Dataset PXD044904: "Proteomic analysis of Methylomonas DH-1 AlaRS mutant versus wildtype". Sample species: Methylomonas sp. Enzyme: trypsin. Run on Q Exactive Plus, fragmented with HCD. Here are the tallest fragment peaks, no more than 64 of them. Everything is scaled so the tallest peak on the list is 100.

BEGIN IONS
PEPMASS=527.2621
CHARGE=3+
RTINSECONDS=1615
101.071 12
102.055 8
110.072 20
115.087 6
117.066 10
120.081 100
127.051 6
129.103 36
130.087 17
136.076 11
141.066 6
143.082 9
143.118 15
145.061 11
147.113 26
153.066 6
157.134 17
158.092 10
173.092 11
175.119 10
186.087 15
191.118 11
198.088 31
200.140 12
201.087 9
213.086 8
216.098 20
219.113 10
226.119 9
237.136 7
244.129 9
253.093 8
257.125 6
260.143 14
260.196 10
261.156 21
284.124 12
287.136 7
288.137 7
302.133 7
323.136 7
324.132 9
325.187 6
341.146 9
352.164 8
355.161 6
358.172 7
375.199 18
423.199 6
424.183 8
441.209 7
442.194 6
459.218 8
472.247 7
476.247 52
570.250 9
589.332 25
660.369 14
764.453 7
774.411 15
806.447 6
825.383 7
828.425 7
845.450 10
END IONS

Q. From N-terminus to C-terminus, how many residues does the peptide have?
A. A total of 16 residues.

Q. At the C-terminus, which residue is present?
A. Lysine [K].

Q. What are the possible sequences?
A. GSAAETAFANALTNNK, 99%

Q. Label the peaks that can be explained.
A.
120.081 Imm-F
476.247 y4
129.103 y1-H2O
198.088 b3-H2O
147.113 y1
589.332 y5
261.156 y2
216.098 b3
375.199 y3
130.087 y1-NH3
186.087 int. AN
774.411 y7
660.369 y6
284.124 int. AET-H2O
145.061 b2
173.092 int. TA
191.118 int. AF-CO
158.092 int. AN-CO
219.113 int. AF
845.450 y8
117.066 a2
244.129 y2-NH3
570.250 b7-H2O
201.087 int. AE
143.082 int. AA
102.055 Imm-E
459.218 y4-NH3
302.133 int. AET
358.172 y3-NH3
828.425 y8-NH3
287.136 b4
257.125 int. ANA
115.087 int. AA-CO
127.051 b2-H2O

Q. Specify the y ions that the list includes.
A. y1, y2, y3, y4, y5, y6, y7 and y8.

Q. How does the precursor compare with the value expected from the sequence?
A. Calc. m/z 527.2619, error +0.4 ppm.

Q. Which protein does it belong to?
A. 5,6,7,8-tetrahydromethanopterin hydro-lyase (A1332_13875, A0A177MIK4, Methylomonas methanica), residues 31 to 46 (not unique: other genes encoding it, 5).

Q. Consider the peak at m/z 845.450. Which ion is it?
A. The ion at m/z 845.450 is y8, corresponding to the last 8 residues (ANALTNNK), charge 1+.